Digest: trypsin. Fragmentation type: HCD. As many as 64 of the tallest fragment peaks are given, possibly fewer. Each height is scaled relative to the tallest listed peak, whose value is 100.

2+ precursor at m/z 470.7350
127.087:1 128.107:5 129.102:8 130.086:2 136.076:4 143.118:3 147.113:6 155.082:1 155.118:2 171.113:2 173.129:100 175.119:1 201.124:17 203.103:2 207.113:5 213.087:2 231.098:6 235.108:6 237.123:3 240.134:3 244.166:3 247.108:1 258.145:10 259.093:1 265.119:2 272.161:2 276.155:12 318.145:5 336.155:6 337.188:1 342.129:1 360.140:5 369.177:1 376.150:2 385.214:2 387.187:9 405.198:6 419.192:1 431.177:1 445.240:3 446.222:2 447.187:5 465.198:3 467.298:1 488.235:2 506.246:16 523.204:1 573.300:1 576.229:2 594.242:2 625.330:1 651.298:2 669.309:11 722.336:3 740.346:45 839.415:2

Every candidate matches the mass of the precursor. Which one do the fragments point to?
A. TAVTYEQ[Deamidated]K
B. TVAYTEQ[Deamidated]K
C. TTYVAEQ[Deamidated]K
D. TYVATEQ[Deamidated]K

B, which is TVAYTEQ[Deamidated]K. Looking at matched b and y ions, we get 6 for A, 9 for B, 5 for C and 6 for D.

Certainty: 0.99
Marked peaks:
147.113 y1
276.155 y2
405.198 y3
506.246 y4
669.309 y5
740.346 y6
839.415 y7
201.124 b2
272.161 b3
129.102 y1-H2O
130.086 y1-NH3
258.145 y2-H2O
387.187 y3-H2O
488.235 y4-H2O
651.298 y5-H2O
722.336 y6-H2O
173.129 a2
244.166 a3
143.118 internal VA-CO
171.113 internal VA
203.103 internal TE-CO
207.113 internal AY-CO
213.087 internal TE-H2O
231.098 internal TE
235.108 internal AY
237.123 internal YT-CO
247.108 internal YT-H2O
259.093 internal EQ[Deamidated]
265.119 internal YT
318.145 internal AYT-H2O
336.155 internal AYT
342.129 internal TEQ[Deamidated]-H2O
360.140 internal TEQ[Deamidated]
465.198 internal AYTE
523.204 internal YTEQ[Deamidated]
136.076 immonium Y